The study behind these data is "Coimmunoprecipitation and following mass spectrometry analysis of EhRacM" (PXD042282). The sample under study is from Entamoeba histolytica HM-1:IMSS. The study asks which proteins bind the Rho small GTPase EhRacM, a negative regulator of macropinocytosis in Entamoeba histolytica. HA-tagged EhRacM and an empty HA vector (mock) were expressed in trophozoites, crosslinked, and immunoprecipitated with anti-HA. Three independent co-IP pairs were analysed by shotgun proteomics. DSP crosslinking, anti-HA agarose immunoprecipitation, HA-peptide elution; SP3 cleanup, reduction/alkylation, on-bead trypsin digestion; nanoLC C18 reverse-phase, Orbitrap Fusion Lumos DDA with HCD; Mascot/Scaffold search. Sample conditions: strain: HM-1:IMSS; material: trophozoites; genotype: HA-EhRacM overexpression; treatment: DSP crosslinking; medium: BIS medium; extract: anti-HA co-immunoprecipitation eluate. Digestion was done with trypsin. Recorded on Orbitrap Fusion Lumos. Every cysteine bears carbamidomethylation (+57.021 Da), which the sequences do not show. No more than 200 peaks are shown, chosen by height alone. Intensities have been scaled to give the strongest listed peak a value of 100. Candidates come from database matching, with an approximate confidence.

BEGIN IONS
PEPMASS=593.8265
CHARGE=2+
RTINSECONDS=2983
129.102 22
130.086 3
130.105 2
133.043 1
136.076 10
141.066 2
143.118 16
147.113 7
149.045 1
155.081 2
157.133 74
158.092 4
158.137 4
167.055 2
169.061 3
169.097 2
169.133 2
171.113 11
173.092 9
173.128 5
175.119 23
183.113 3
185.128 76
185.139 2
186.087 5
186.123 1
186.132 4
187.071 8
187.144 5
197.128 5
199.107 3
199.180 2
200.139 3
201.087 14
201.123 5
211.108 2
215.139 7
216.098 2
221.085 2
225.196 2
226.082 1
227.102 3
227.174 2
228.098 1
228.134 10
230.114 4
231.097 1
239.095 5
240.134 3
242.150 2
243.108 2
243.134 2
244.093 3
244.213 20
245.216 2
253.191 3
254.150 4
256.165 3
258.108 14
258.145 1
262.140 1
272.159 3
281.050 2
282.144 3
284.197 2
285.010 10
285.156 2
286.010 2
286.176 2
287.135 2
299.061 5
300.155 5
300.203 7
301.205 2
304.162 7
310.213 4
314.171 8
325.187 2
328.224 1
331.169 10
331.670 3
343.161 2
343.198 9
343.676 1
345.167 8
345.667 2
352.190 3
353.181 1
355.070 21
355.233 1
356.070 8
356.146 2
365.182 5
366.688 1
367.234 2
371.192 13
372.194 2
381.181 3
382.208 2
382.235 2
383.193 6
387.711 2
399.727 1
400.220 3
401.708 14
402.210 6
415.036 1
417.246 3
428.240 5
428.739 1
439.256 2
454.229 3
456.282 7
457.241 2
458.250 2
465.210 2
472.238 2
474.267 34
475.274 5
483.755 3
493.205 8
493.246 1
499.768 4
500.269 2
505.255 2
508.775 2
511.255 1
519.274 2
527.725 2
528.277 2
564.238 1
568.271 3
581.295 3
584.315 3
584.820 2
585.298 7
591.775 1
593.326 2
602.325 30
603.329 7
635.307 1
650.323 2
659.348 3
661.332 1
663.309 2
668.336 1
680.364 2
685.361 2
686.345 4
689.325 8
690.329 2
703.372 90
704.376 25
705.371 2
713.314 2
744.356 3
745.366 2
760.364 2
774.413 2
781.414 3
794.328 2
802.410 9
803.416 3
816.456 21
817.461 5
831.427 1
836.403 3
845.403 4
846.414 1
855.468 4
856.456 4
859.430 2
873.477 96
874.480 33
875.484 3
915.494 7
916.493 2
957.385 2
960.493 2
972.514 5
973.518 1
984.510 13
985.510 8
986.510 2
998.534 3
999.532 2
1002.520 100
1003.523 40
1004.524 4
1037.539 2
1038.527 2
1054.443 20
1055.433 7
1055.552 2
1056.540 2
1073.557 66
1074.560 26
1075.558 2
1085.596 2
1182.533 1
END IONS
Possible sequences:
* IAEGLTQGLER (confidence 99%)
Formula: C50H87N15O18
Calculated mass: 1185.6354 Da
Precursor error: +2.6 ppm
Bonds covered: 10 of 10
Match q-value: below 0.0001
Observed mass: 1185.638 Da
Fragment ions: int GL-CO = 143.118, a2 = 157.133, y1-NH3 = 158.092, a2 M+1 = 158.137, int EG-H2O = 169.061, int GL = 171.113, int AE-CO = 173.092, y1 = 175.119, b2 = 185.128, int QG = 186.087, int EG = 187.071, int LT-CO = 187.144, int LT-H2O = 197.128, int AE = 201.087, int LT = 215.139, int TQ = 230.114, int LE = 243.134, int GLT-H2O = 254.150, int AEG = 258.108, int GLT = 272.159, int EGL-H2O = 282.144, a3 = 286.176, y2-NH3 = 287.135, int EGL = 300.155, y2 = 304.162, b3 = 314.171, a4 = 343.198, y6-NH3++ = 343.676, y6++ = 352.190, b4-H2O = 353.181, b4 = 371.192, b4 M+1 = 372.194, y7-H2O++ = 399.727, y3-NH3 = 400.220, y3 = 417.246, y8-H2O++ = 428.240, y8-H2O++ M+1 = 428.739, y4-NH3 = 457.241, y4 = 474.267, y4 M+1 = 475.274, y9-NH3++ = 493.246, y10-H2O++ = 528.277, y5-H2O = 584.315, y5-NH3 = 585.298, y5 = 602.325, y5 M+1 = 603.329, y6-H2O = 685.361, y6-NH3 = 686.345, y6 = 703.372, y6 M+1 = 704.376, y7 = 816.456, y7 M+1 = 817.461, y8-H2O = 855.468, y8-NH3 = 856.456, y8 = 873.477, y8 M+1 = 874.480, y8 M+2 = 875.484, y9-H2O = 984.510, y9-H2O M+1 = 985.510, y9-H2O M+2 = 986.510, y9 = 1002.520, y9 M+1 = 1003.523, y9 M+2 = 1004.524, y10-H2O = 1055.552, y10-NH3 = 1056.540, y10 = 1073.557, y10 M+1 = 1074.560, y10 M+2 = 1075.558